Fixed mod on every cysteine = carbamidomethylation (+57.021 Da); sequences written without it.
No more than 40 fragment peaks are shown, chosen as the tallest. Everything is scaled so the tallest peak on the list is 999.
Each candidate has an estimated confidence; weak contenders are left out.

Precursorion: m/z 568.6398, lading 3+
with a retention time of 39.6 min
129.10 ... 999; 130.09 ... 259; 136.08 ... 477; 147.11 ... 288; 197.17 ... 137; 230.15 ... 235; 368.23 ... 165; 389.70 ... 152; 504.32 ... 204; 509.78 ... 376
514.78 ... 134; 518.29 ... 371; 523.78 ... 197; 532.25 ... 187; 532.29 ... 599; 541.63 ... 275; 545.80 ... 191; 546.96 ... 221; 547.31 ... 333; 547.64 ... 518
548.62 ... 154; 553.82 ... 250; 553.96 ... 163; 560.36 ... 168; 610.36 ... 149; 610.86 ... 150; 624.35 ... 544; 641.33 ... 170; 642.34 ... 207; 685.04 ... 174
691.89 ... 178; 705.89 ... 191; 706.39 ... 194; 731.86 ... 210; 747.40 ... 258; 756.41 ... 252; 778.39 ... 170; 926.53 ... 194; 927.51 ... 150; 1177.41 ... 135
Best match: KIDRHLYHALYM[Oxidation]K
Confidence: 99%
Molecular formula: C78H122N22O19S | Error: -0.1 ppm | Explained intensity: 55% | Cleavages seen: 6 of 12 | Protein: Ribosomal protein L19 (LOC113496638, A0A7E5VTX2) | Position in protein: 114-126 | Species: Trichoplusia ni | Residues the ladder does not order: K1-I2, D3-Y7, A9-L10
Labelled peaks: 147.11 (y1); 641.33 (y5); 778.39 (y6); 389.70 (y6++); 731.86 (y11++); 926.53 (b7); 532.29 (b8++); 624.35 (b10++); 705.89 (b11++); 129.10 (y1-H2O); 130.09 (y1-NH3); 230.15 (y2-CH4SO); 523.78 (b8-NH3++); 547.31 (precursor-CH4SO+++); 136.08 (immonium Y); 547.64 (precursor-CH4SO+++ isotope); 706.39 (b11++ isotope)

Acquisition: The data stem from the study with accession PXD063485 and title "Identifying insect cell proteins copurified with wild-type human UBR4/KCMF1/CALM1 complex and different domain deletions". Organism: Trichoplusia ni. Cleavage enzyme: trypsin. The instrument in this experiment was Orbitrap Exploris 480; ions were fragmented by HCD.